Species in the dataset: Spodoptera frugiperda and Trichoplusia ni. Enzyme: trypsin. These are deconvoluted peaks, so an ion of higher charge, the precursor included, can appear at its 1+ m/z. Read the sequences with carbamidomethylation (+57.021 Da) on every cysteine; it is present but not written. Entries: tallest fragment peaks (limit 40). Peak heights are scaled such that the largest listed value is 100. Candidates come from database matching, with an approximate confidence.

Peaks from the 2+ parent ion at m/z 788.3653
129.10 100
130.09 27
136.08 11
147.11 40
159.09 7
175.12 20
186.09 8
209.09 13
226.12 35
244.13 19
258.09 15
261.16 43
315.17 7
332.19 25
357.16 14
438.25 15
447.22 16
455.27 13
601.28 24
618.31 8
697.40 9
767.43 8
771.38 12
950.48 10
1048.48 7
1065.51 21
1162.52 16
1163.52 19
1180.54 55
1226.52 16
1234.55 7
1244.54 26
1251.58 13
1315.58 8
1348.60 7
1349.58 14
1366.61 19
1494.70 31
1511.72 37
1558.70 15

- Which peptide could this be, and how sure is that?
  QGIRPM[Oxidation]WEDDANK
Match confidence: very high

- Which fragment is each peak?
  129.10 y1-H2O, 130.09 y1-NH3, 147.11 y1, 159.09 imm(W), 186.09 b2, 244.13 y2-NH3, 261.16 y2, 315.17 y3-NH3, 332.19 y3, 438.25 b4-NH3, 447.22 y4, 455.27 b4, 950.48 b8-CH4SO, 1065.51 b9-CH4SO, 1180.54 b10-CH4SO, 1226.52 b10-H2O, 1244.54 b10, 1251.58 b11-CH4SO, 1315.58 b11

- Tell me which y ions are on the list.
  y1, y2, y3 and y4.

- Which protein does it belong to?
  eIF-4F 25 kDa subunit (LOC118281840, Q964Q9, Spodoptera frugiperda), residues 92 to 104; number of other genes with the same peptide: 1.

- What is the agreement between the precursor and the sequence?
  Theoretical m/z 788.3646; mass error +0.8 ppm.

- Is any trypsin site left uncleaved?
  It has none.